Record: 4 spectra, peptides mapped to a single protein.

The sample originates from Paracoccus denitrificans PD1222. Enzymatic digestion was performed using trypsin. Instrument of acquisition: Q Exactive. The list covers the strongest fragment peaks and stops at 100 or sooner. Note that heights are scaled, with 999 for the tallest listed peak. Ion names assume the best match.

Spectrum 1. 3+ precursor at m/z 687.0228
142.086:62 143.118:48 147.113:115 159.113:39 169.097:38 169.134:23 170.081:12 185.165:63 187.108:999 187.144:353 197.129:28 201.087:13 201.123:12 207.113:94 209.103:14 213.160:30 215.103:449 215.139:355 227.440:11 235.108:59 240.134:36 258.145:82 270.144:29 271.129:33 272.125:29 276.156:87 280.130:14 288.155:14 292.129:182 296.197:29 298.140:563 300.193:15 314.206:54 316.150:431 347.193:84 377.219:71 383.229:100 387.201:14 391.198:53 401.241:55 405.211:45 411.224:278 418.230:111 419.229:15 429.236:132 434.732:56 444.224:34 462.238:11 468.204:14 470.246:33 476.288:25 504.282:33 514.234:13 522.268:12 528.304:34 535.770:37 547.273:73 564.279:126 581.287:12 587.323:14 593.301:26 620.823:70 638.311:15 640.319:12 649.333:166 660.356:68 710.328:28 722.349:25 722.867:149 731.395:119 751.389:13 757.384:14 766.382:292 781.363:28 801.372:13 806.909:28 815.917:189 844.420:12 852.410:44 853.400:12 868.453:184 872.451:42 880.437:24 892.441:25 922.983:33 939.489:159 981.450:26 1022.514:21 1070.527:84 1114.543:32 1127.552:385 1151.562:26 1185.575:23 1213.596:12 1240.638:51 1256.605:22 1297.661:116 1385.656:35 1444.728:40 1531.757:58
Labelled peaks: {"147.113": "y1 +K", "276.156": "y2 +E", "347.193": "y3 +A", "418.230": "y4 +A", "547.273": "y5 +E", "660.356": "y6 +L", "731.395": "y7 +A", "868.453": "y8 +H", "434.732": "y8²⁺", "939.489": "y9 +A", "470.246": "y9²⁺", "1070.527": "y10 +M", "535.770": "y10²⁺", "1127.552": "y11 +G", "564.279": "y11²⁺", "1240.638": "y12 +I", "620.823": "y12²⁺", "1297.661": "y13 +G", "649.333": "y13²⁺", "1444.728": "y14 +F", "722.867": "y14²⁺", "1531.757": "y15 +S", "766.382": "y15²⁺", "815.917": "y16²⁺ +V", "872.451": "y17²⁺ +L", "922.983": "y18²⁺ +T", "215.103": "b2 +DV", "316.150": "b3 +T", "429.236": "b4 +L", "528.304": "b5 +V", "258.145": "y2-H2O", "757.384": "y15-H2O²⁺", "806.909": "y16-H2O²⁺", "298.140": "b3-H2O", "411.224": "b4-H2O", "187.108": "a2", "288.155": "a3", "401.241": "a4", "185.165": "internal LV-CO", "187.144": "internal TL-CO", "197.129": "internal TL-H2O", "201.087": "internal EA", "201.123": "internal VT", "207.113": "internal SF-CO", "209.103": "internal AH", "213.160": "internal LV", "215.139": "internal TL", "235.108": "internal SF", "272.125": "internal EAA", "292.129": "internal SFG", "296.197": "internal VTL-H2O", "300.193": "internal LVS", "314.206": "internal VTL", "391.198": "internal VSFG", "405.211": "internal SFGI"}
Candidate: DVTLVSFGIGMAHALEAAEK
Match probability: 99%

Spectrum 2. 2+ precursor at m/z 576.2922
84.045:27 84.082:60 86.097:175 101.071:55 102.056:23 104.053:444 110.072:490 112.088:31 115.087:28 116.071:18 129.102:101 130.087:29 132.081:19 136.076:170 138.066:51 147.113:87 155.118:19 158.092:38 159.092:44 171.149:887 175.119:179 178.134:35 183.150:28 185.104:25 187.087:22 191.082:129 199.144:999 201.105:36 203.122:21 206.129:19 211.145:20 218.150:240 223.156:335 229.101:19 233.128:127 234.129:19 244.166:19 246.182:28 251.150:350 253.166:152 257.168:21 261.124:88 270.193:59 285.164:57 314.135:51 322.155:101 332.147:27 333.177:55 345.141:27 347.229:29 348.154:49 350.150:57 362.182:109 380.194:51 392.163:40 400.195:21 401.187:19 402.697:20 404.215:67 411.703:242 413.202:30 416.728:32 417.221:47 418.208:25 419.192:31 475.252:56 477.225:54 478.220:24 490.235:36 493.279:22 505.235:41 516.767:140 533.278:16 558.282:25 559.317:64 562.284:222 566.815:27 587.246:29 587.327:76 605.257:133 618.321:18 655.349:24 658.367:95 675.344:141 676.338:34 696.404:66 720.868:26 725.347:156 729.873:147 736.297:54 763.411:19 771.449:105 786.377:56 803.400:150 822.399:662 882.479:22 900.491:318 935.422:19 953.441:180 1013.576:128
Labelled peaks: {"147.113": "y1 +K", "218.150": "y2 +A", "333.177": "y3 +D", "404.215": "y4 +A", "475.252": "y5 +A", "562.284": "y6 +S", "725.347": "y7 +Y", "822.399": "y8 +P", "411.703": "y8²⁺", "953.441": "y9 +M", "477.225": "y9²⁺", "199.144": "b2 +VV", "129.102": "y1-H2O", "130.087": "y1-NH3", "402.697": "y8-H2O²⁺", "935.422": "y9-H2O", "171.149": "a2", "201.105": "internal MP-CO", "229.101": "internal MP", "233.128": "internal PY-CO", "261.124": "internal PY", "345.141": "internal SAAD", "348.154": "internal PYS", "392.163": "internal MPY", "419.192": "internal PYSA", "605.257": "internal PYSAAD", "84.082": "imm(K-NH3)", "104.053": "imm(M)", "136.076": "imm(Y)"}
Candidate: VVMPYSAADAK
Match probability: 99%
Likely interfering peptide: YWQGLSGGER [z=2] - y1 175.119, b2 350.150, y4 418.208, y5 505.235, y6 618.321, y7 675.344, y8 803.400

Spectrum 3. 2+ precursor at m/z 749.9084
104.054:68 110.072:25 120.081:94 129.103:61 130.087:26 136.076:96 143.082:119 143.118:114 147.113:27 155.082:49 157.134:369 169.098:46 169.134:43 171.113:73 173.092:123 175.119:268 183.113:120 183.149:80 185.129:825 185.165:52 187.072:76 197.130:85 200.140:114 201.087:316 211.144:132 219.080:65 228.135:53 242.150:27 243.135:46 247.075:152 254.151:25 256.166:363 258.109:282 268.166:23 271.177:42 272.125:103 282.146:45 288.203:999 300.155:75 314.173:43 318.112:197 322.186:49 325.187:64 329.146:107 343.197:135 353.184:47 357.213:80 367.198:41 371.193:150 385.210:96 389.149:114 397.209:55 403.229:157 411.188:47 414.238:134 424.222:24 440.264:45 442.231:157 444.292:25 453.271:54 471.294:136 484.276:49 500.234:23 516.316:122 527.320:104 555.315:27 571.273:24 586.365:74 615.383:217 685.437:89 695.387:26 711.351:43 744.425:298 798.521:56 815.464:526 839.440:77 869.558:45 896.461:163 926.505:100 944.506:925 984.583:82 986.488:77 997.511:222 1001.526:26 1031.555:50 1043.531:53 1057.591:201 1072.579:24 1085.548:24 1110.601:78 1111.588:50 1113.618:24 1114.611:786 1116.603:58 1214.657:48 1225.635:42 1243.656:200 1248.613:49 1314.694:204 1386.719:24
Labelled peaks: {"175.119": "y1 +R", "288.203": "y2 +L", "403.229": "y3 +D", "516.316": "y4 +I", "615.383": "y5 +V", "744.425": "y6 +E", "815.464": "y7 +A", "944.506": "y8 +E", "1057.591": "y9 +I", "1114.611": "y10 +G", "1243.656": "y11 +E", "1314.694": "y12 +A", "185.129": "b2 +LA", "256.166": "b3 +A", "385.210": "b4 +E", "442.231": "b5 +G", "555.315": "b6 +I", "271.177": "y2-NH3", "926.505": "y8-H2O", "1225.635": "y11-H2O", "367.198": "b4-H2O", "424.222": "b5-H2O", "157.134": "a2", "357.213": "a4", "414.238": "a5", "527.320": "a6", "143.082": "internal AA", "143.118": "internal GI-CO", "171.113": "internal GI", "173.092": "internal AE-CO", "187.072": "internal EG", "201.087": "internal AE", "243.135": "internal IE", "258.109": "internal AEG", "272.125": "internal AAE", "282.146": "internal EGI-H2O", "300.155": "internal EGI", "314.173": "internal IEA", "329.146": "internal AAEG", "371.193": "internal AEGI"}
Candidate: LAAEGIEAEVIDLR
Match probability: 99%
Likely interfering peptide: QVPIYQTTAYVFQDAAHAAR [z=3] - b2 228.135, b3 325.187, y7 711.351, y9 986.488, y10 1085.548, y11 1248.613

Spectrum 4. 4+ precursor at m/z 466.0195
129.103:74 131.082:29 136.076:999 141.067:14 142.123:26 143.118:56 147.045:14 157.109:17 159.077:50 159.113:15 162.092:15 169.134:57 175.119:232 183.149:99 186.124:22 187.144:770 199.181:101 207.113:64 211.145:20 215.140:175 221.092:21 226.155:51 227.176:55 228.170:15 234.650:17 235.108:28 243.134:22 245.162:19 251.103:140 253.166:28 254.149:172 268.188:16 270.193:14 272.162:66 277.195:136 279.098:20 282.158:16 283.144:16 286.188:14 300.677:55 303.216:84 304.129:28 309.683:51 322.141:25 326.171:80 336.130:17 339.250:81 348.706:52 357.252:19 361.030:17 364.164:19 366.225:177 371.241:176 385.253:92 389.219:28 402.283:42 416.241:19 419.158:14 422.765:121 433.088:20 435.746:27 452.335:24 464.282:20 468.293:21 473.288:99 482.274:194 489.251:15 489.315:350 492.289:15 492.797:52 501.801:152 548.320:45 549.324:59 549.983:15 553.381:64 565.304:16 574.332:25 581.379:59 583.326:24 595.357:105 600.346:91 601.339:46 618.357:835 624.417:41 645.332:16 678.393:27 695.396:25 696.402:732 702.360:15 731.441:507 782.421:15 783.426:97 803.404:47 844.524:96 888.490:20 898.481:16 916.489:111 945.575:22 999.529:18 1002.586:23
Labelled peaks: {"175.119": "y1 +R", "303.216": "y2 +K", "402.283": "y3 +V", "489.315": "y4 +S", "245.162": "y4²⁺", "618.357": "y5 +E", "309.683": "y5²⁺", "731.441": "y6 +I", "366.225": "y6²⁺", "844.524": "y7 +L", "422.765": "y7²⁺", "945.575": "y8 +T", "473.288": "y8²⁺", "1002.586": "y9 +G", "501.801": "y9²⁺", "583.326": "y10²⁺ +Y", "389.219": "y10³⁺", "215.140": "b2 +TL", "371.241": "b3 +R", "186.124": "b3²⁺", "468.293": "b4 +P", "234.650": "b4²⁺", "581.379": "b5 +I", "696.402": "b6 +D", "348.706": "b6²⁺", "916.489": "b8 +YG", "157.109": "y1-H2O", "286.188": "y2-NH3", "385.253": "y3-NH3", "600.346": "y5-H2O", "300.677": "y5-H2O²⁺", "464.282": "y8-H2O²⁺", "492.797": "y9-H2O²⁺", "574.332": "y10-H2O²⁺", "678.393": "b6-H2O", "898.481": "b8-H2O", "999.529": "b9-H2O", "187.144": "a2", "553.381": "a5", "888.490": "a8", "131.082": "internal GT-CO", "141.067": "internal GT-H2O", "159.077": "internal GT", "183.149": "internal PI-CO", "199.181": "internal LI-CO", "211.145": "internal PI", "221.092": "internal YG", "227.176": "internal LI", "228.170": "internal VK", "243.134": "internal IE", "251.103": "internal DY-CO", "254.149": "internal GTL-H2O", "270.193": "internal LR", "272.162": "internal GTL", "279.098": "internal DY", "304.129": "internal YGT-H2O", "322.141": "internal YGT", "326.171": "internal PID", "482.274": "internal RPID", "136.076": "imm(Y)"}
Candidate: TLRPIDYGTLIESVKR
Match probability: 99%

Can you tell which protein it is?
Pyruvate dehydrogenase E1 component subunit beta (Pden_3891, A1B8W3).

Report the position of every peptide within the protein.
VVMPYSAADAK (275-285), DVTLVSFGIGMAHALEAAEK (334-353), LAAEGIEAEVIDLR (354-367), TLRPIDYGTLIESVKR (368-383).

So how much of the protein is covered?
Coverage 13% (61/456 residues).